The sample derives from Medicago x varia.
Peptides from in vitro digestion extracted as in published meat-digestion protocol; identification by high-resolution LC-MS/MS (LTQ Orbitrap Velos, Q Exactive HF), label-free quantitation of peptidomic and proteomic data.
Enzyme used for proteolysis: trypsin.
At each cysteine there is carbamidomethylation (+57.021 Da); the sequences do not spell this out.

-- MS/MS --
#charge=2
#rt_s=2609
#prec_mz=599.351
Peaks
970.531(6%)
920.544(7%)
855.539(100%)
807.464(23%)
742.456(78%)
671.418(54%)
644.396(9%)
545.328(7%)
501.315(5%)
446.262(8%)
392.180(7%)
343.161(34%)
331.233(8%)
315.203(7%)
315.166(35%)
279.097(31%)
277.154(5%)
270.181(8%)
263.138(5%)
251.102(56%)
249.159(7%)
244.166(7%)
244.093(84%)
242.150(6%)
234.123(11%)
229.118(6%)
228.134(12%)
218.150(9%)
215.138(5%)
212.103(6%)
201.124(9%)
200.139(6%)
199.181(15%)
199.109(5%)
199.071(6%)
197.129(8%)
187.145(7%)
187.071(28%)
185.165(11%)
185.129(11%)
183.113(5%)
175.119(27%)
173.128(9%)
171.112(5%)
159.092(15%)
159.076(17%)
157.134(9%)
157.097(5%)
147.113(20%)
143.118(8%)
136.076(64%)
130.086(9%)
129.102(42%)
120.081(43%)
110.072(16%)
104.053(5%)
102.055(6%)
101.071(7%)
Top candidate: DAGVIAGLNVIR (confidence 50%); else DAGVIAGLNVLR (confidence 50%)
Peak labels under the best match: 129.102 = int(GV-CO); 143.118 = int(GL-CO); 157.097 = int(GV); 157.134 = int(IA-CO); 159.076 = a2; 171.112 = int(GL); 175.119 = y1; 185.129 = int(IA); 187.071 = b2; 200.139 = int(LN-CO); 228.134 = int(LN); 242.150 = int(IAG); 244.093 = b3; 270.181 = int(GVI); 315.166 = a4; 343.161 = b4; 501.315 = y4; 671.418 = y6; 742.456 = y7; 855.539 = y8